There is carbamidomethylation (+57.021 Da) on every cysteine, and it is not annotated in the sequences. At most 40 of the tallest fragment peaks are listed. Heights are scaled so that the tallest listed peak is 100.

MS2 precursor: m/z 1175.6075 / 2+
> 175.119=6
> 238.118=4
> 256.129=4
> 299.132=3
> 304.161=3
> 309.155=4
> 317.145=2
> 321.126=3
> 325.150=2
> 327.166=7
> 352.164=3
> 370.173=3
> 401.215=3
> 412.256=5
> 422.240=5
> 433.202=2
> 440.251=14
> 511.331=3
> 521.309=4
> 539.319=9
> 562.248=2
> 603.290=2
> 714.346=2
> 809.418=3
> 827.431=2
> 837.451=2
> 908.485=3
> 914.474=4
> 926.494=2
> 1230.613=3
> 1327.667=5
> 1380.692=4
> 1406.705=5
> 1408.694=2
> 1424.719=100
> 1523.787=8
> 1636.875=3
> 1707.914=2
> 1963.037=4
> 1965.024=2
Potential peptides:
1) GSTAAPGTALVPPSGATPTIAMPER - high
Modified residues: none
Chemical formula: C101H168N28O34S
Calculated mass: 2349.1998 Da
Precursor error: +0.3 ppm
Explained intensity: 84%
Bonds covered: 13 of 24
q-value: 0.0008
Measured neutral mass: 2349.200 Da
Stretches of unproven order: G1-A4, P6-T8, S14-T17, P18-I20, A21-M22
Fragment matches:
> 175.119=6 = y1
> 238.118=4 = internal PGT-H2O
> 256.129=4 = internal PGT
> 299.132=3 = b4-H2O
> 304.161=3 = y2
> 309.155=4 = unknown
> 317.145=2 = b4
> 321.126=3 = unknown
> 325.150=2 = unknown
> 327.166=7 = internal APGT
> 352.164=3 = unknown
> 370.173=3 = b5-H2O
> 401.215=3 = y3
> 412.256=5 = unknown
> 422.240=5 = unknown
> 433.202=2 = unknown
> 440.251=14 = internal PGTAL
> 511.331=3 = unknown
> 521.309=4 = unknown
> 539.319=9 = internal PGTALV
> 562.248=2 = unknown
> 603.290=2 = y5
> 714.346=2 = b9
> 809.418=3 = b10-H2O
> 827.431=2 = b10
> 837.451=2 = unknown
> 908.485=3 = b11-H2O
> 914.474=4 = y8
> 926.494=2 = b11
> 1230.613=3 = y12
> 1327.667=5 = y13
> 1380.692=4 = unknown
> 1406.705=5 = y14-H2O
> 1408.694=2 = unknown
> 1424.719=100 = y14
> 1523.787=8 = y15
> 1636.875=3 = y16
> 1707.914=2 = y17
> 1963.037=4 = y20
> 1965.024=2 = unknown

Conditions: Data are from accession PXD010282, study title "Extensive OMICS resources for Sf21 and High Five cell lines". The study's record names Spodoptera frugiperda and Trichoplusia ni. Experimental condition: strain: Sf21; material: cells; extract: tryptic peptides, high pH reversed-phase prefractionated; method: MaxQuant Andromeda peak list, HCD FTMS. The proteins underwent trypsin digestion. Fragment peaks have been charge-reduced to 1+ wherever their charge could be determined.